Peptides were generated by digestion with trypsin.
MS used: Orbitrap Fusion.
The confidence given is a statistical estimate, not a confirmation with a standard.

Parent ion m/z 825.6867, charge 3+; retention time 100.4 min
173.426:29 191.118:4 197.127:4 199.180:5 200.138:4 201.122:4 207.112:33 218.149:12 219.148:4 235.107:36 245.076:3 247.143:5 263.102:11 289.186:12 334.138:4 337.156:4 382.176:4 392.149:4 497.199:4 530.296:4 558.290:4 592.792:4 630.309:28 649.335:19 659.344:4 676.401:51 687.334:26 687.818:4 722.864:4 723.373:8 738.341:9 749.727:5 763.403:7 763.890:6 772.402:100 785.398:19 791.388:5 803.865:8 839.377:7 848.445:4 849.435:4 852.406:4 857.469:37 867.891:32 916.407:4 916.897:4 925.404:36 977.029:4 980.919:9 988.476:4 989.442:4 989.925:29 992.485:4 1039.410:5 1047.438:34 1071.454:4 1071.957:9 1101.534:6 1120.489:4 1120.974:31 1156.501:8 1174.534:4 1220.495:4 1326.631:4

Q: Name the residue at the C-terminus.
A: That is lysine (K).

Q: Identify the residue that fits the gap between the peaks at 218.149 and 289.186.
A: The interval measures 71.037 and matches alanine (A), residue mass 71.037.

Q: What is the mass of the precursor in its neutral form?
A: From (m/z − 1.00728) × 3 we get 2474.038 Da.

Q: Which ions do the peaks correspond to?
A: 218.149 -> y2 +AK; 289.186 -> y3 +A; 630.309 -> y6 +PED; 988.476 -> y9 +SRD; 1174.534 -> y10 +W; 687.818 -> y12²⁺ +AE; 738.341 -> y13²⁺ +T; 803.865 -> y14²⁺ +M; 839.377 -> y15²⁺ +A; 867.891 -> y16²⁺ +G; 925.404 -> y17²⁺ +N[+0.9840]; 989.925 -> y18²⁺ +E; 1047.438 -> y19²⁺ +D; 1120.974 -> y20²⁺ +F; 1156.501 -> y21²⁺ +A; 235.107 -> b2 +YA; 382.176 -> b3 +F; 497.199 -> b4 +D; 200.138 -> y2-H2O; 201.122 -> y2-NH3; 916.407 -> y17-H2O²⁺; 916.897 -> y17-NH3²⁺; 980.919 -> y18-H2O²⁺; 207.112 -> a2; 245.076 -> internal DE; 263.102 -> internal FD; 334.138 -> internal AFD

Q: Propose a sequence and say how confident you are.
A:
  YAFDEN[+0.9840]GAMTAEWSRDPEDAAK (prob. 99%)